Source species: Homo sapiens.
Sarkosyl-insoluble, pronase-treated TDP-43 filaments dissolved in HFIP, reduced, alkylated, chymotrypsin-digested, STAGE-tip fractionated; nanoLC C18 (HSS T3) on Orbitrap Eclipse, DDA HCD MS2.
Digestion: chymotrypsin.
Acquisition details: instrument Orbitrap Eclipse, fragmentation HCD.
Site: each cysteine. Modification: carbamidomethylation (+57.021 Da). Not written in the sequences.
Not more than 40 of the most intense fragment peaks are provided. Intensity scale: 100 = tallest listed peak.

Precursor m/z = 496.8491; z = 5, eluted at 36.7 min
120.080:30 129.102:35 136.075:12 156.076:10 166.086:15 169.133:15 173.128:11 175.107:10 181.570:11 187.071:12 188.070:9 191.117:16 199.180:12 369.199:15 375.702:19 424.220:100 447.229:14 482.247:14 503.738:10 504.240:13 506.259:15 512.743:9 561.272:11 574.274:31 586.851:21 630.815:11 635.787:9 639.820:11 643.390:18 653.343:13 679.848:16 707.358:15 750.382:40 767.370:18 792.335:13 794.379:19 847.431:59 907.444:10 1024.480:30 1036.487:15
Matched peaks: y3 +GHR 369.20, y4 +H 506.26, y6 +PF 750.38, y7 +P 847.43, y7^2 424.22, y11^2 574.27, y12^2 +L 630.82, b4 482.25, b6 +PQ 707.36, b9 +STE 1024.48, b9^2 512.74, b10^2 +P 561.27, b9-H2O^2 503.74, int. GE 187.07, imm(F) 120.08, b9-H2O^2 isotope 504.24
Candidates, best first: {"NPRNPQSTEPVLGGGEPPFHGHR": 0.99}
PTMs: none
Molecular formula: C107H162N36O33
Cleavages seen: 10 of 22
From protein: Haloacid dehalogenase-like hydrolase domain-containing 5 (HDHD5, Q9BXW7)
Position in protein: 367-389
Organism: Homo sapiens
Measured neutral mass: 2479.209 Da
Peptide ends: one end was not made by the enzyme